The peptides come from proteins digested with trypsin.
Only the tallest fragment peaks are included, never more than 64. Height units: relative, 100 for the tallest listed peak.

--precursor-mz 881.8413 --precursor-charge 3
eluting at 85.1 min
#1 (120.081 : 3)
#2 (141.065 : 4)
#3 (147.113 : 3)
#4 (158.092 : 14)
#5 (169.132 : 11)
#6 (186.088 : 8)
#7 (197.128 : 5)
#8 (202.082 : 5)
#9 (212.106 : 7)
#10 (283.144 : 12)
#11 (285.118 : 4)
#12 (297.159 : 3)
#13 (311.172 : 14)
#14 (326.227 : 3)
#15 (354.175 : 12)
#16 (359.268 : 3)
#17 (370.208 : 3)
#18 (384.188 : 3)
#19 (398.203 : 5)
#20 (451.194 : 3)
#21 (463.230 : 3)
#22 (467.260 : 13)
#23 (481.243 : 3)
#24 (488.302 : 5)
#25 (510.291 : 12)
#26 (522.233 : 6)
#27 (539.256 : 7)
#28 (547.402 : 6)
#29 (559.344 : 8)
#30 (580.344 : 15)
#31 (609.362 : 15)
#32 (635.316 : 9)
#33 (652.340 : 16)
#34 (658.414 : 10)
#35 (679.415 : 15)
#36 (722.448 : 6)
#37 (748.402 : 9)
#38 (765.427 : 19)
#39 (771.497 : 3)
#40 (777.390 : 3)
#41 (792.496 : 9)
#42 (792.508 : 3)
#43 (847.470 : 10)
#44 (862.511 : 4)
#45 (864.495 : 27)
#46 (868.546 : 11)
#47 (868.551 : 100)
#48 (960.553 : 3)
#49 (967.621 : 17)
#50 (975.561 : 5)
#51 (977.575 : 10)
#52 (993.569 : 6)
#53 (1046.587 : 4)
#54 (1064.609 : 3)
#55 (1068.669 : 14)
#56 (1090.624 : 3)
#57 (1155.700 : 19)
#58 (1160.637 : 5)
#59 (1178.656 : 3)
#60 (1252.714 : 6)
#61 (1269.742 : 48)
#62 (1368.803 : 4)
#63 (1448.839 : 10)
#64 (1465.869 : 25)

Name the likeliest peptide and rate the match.
NAPNAAILVISNPVNSTVPIVAEVLK 99%

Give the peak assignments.
147.113 [y1+ +K]; 359.268 [y3+ +VL]; 488.302 [y4+ +E]; 559.344 [y5+ +A]; 658.414 [y6+ +V]; 771.497 [y7+ +I]; 868.551 [y8+ +P]; 967.621 [y9+ +V]; 1068.669 [y10+ +T]; 1155.700 [y11+ +S]; 1269.742 [y12+ +N]; 1368.803 [y13+ +V]; 1465.869 [y14+ +P]; 186.088 [b2+ +NA]; 283.144 [b3+ +P]; 539.256 [b6+ +NAA]; 652.340 [b7+ +I]; 765.427 [b8+ +L]; 864.495 [b9+ +V]; 977.575 [b10+ +I]; 1064.609 [b11+ +S]; 1178.656 [b12+ +N]; 1252.714 [y12-NH3+]; 1448.839 [y14-NH3+]; 451.194 [b5-NH3+]; 522.233 [b6-NH3+]; 635.316 [b7-NH3+]; 748.402 [b8-NH3+]; 847.470 [b9-NH3+]; 960.553 [b10-NH3+]; 1160.637 [b12-H2O+]; 158.092 [a2+]; 169.132 [int. PV-CO]; 197.128 [int. PV]; 202.082 [int. SN]; 311.172 [int. NPV]; 354.175 [int. APNA]; 370.208 [int. NAAI]; 398.203 [int. SNPV]; 467.260 [int. PNAAI]; 510.291 [int. PIVAE]; 580.344 [int. PNAAIL]; 609.362 [int. PIVAEV]

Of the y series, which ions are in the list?
y1, y3, y4, y5, y6, y7, y8, y9, y10, y11, y12, y13 and y14.